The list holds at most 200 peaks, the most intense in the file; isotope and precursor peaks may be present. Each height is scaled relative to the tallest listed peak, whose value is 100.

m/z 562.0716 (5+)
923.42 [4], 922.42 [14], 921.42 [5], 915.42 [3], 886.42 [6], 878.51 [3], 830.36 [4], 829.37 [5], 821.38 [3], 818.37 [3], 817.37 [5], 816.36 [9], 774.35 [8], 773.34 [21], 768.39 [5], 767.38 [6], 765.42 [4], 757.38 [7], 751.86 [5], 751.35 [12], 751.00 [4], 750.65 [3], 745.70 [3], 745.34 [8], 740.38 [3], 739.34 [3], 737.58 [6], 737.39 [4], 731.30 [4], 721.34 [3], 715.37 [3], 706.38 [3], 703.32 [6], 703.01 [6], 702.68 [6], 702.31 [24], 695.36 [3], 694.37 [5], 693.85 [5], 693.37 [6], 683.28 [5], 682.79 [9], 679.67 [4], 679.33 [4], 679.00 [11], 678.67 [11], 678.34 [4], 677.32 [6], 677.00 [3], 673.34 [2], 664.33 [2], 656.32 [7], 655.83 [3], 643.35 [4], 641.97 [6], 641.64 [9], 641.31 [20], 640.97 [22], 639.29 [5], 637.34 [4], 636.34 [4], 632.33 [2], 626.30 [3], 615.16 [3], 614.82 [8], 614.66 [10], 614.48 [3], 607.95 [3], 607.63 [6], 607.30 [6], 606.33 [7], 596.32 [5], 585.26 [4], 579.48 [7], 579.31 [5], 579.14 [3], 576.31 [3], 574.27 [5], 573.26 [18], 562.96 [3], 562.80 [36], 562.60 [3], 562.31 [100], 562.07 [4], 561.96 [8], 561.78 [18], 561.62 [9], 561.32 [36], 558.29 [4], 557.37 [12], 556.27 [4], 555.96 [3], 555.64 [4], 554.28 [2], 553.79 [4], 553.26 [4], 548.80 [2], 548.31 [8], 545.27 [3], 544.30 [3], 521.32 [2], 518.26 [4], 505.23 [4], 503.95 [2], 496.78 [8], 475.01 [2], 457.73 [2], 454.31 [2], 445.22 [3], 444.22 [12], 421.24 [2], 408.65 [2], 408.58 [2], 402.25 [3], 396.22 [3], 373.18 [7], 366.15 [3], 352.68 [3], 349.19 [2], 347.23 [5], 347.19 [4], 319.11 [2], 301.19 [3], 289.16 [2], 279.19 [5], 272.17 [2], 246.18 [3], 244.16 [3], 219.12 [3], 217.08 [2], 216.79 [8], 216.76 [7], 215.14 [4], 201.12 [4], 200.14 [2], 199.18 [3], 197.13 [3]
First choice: RSEAEEAITSFNGHKPPGSSEPITVK and a calcium ion in place of two protons (+37.947 Da), position not fixed by the fragments
Reliability: tentative
Runners-up: none in contention
Precursor neutral mass: 2805.322 Da
Marked peaks:
m/z 246.18: y2
m/z 279.19: y5(2+)
m/z 347.23: y3
m/z 373.18: b3
m/z 444.22: b4
m/z 445.22: b4 M+1
m/z 545.27: a5
m/z 553.26: b15(3+)
m/z 557.37: y5
m/z 562.07: p(5+)
m/z 573.26: b5
m/z 574.27: b5 M+1
m/z 607.30: y17(3+)
m/z 607.63: y17(3+) M+1
m/z 607.95: y17(3+) M+2
m/z 640.97: y18(3+)
m/z 641.31: y18(3+) M+1
m/z 641.64: y18(3+) M+2
m/z 641.97: y18(3+) M+3
m/z 678.67: y19(3+)
m/z 679.00: y19(3+) M+1
m/z 679.33: y19(3+) M+2
m/z 679.67: y19(3+) M+3
m/z 702.31: b6
m/z 703.32: b6 M+1
m/z 750.65: b21(3+)
m/z 773.34: b7
m/z 774.35: b7 M+1
m/z 886.42: b8

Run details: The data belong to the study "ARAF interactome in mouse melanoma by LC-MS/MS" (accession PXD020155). The biological source of the sample is Mus musculus. The enzyme used for digestion was trypsin. The instrument was Q Exactive HF-X, and the fragmentation method was HCD.